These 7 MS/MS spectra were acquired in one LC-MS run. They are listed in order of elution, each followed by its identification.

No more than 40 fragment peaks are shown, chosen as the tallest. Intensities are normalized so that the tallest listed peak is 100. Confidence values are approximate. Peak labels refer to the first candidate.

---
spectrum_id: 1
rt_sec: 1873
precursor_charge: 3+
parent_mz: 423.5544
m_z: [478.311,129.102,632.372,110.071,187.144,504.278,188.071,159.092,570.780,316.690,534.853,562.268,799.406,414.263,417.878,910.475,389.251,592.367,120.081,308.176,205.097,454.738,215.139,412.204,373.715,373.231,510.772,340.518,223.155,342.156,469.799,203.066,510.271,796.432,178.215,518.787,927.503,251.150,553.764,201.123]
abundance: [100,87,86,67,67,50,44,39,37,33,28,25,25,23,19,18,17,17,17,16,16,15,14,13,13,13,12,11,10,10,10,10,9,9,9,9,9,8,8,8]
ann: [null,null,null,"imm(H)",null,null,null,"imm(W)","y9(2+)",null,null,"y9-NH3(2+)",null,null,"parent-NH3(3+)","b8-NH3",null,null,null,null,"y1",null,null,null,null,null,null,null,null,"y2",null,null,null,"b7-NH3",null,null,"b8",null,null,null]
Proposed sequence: KARVETQNHW (fairly confident)
Theoretical neutral mass: 1267.6422 Da
From protein: Proteasome subunit alpha type-5 (PSMA5, P28066)
Protein positions: 91-100
Species: Homo sapiens
Neutral mass: 1267.641 Da
Residues whose order the peaks leave open: A2-N8

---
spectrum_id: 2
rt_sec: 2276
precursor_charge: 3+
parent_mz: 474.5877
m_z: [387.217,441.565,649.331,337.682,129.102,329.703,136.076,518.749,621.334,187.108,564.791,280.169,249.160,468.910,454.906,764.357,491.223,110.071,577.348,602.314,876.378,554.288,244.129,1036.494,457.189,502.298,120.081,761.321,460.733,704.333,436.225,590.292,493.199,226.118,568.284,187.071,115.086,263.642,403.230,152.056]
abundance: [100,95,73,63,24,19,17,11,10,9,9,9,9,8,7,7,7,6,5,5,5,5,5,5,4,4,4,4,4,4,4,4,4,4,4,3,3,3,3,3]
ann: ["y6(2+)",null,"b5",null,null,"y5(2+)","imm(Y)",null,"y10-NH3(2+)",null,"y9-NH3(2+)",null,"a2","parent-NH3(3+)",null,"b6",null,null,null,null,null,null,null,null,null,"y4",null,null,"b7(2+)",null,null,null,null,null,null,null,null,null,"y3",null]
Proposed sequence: YLRTDDRVERV (fairly confident)
Theoretical neutral mass: 1420.7423 Da
From protein: Microsomal glutathione S-transferase 1 (MGST1, P10620)
Protein positions: 62-72
Species: Homo sapiens
Neutral mass: 1420.741 Da
Residues whose order the peaks leave open: Y1-D5, E9-V11

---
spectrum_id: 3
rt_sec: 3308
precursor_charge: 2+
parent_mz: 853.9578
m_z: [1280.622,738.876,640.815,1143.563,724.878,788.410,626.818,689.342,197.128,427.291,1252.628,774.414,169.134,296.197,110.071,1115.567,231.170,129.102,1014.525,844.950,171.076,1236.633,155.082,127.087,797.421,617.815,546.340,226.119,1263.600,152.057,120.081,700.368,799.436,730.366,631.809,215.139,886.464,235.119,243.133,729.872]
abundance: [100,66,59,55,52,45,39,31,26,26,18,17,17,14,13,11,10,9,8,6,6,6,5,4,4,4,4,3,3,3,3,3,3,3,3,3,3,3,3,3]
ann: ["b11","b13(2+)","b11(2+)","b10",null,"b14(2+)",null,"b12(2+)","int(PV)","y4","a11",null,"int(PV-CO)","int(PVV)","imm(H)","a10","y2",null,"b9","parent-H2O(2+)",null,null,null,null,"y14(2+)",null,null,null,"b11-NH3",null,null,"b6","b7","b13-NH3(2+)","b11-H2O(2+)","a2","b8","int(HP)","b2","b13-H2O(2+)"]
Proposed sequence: LEEATRVSQEHPVVL (confident)
Theoretical neutral mass: 1705.8999 Da
From protein: Carbamoyl-phosphate synthase [ammonia], mitochondrial (CPS1, P31327)
Protein positions: 1152-1166
Species: Homo sapiens
Neutral mass: 1705.901 Da
Residues whose order the peaks leave open: E3-R6

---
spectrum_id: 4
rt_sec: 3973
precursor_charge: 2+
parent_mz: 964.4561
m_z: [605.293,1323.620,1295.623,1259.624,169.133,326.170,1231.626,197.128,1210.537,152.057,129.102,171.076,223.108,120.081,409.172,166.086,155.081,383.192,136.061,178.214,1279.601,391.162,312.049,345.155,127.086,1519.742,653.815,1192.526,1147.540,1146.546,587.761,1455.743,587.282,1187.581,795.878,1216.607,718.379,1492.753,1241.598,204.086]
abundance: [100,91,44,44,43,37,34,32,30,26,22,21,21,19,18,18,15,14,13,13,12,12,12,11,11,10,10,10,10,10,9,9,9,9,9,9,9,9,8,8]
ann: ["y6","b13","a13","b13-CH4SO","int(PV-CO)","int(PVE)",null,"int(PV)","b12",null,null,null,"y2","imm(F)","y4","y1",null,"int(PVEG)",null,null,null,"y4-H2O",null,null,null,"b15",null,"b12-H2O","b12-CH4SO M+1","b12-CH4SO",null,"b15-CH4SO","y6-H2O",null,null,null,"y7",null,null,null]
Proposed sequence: LSDRSGM(+15.99)TTGSTLPVEGGF (fairly confident)
Theoretical neutral mass: 1926.8993 Da
From protein: L-xylulose reductase (DCXR, Q7Z4W1)
Protein positions: 223-241
Species: Homo sapiens
Neutral mass: 1926.898 Da
Residues whose order the peaks leave open: L1-T12, P14-V15, E16-G17

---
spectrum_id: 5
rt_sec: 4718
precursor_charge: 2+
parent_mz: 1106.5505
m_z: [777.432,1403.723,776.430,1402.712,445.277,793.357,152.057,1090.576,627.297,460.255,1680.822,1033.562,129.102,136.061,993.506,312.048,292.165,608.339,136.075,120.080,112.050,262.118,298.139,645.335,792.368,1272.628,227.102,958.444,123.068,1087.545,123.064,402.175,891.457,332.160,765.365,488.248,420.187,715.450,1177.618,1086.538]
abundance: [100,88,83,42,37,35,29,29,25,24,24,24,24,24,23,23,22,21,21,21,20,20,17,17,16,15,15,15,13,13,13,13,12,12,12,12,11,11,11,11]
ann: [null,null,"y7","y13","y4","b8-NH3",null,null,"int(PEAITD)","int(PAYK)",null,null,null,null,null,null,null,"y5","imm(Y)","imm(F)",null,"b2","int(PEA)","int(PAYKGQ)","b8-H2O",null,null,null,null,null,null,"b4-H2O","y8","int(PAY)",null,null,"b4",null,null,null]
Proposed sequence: FNTGLGGYPEAITDPAYKGQI (fairly confident)
Theoretical neutral mass: 2211.0848 Da
From protein: Carbamoyl-phosphate synthase [ammonia], mitochondrial (CPS1, P31327)
Protein positions: 73-93
Species: Homo sapiens
Neutral mass: 2211.086 Da
Residues whose order the peaks leave open: F1-N2, T3-G4, L5-Y8, P9-T13, P15-A16, K18-I21

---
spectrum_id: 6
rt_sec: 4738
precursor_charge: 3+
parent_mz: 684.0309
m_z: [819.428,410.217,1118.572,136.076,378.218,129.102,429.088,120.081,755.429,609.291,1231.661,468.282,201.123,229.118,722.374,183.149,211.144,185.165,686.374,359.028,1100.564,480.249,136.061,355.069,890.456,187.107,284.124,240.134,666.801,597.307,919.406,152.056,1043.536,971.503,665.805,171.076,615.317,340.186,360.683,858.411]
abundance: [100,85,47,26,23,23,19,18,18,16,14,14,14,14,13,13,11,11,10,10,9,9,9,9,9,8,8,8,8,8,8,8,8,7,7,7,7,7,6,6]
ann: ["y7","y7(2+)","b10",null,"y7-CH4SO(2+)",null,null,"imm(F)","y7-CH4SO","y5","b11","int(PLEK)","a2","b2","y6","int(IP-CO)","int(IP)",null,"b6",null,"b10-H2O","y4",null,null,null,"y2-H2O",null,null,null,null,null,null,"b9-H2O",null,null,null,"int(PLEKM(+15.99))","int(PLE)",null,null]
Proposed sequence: VEDTKILFDGIPLEKM(+15.99)SV (fairly confident)
Theoretical neutral mass: 2049.0704 Da
From protein: Methylmalonyl-CoA mutase, mitochondrial (MMUT, P22033)
Protein positions: 167-184
Species: Homo sapiens
Neutral mass: 2049.071 Da
Residues whose order the peaks leave open: V1-E2, D3-I6, L7-G10, K15-V18

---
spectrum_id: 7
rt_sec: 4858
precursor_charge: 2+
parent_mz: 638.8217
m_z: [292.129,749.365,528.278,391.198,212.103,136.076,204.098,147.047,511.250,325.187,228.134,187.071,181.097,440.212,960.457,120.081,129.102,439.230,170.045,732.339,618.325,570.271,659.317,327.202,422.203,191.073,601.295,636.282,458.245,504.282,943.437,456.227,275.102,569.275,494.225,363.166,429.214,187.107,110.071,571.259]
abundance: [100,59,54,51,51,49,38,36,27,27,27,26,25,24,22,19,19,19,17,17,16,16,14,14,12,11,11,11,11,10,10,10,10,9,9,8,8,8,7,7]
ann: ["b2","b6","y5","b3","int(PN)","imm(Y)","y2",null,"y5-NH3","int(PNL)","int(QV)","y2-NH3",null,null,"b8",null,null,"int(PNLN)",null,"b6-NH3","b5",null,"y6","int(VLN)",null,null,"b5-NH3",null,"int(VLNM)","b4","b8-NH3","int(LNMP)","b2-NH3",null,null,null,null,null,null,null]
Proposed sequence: YQVLNMPNLNA (confident)
Theoretical neutral mass: 1275.6282 Da
From protein: Immunoglobulin G-binding protein A (spa, P38507)
Protein positions: 48-58
Species: Staphylococcus aureus
Neutral mass: 1275.629 Da
Residues whose order the peaks leave open: Y1-Q2, P7-N8, N10-A11

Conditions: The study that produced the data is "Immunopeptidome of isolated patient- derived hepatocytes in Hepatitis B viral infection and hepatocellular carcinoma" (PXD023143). The sample is from Homo sapiens. Experimental condition: extract: HLA-I bound peptides (immunoprecipitation). Undigested sample; no protease applied. Setup: Orbitrap Fusion Lumos, HCD.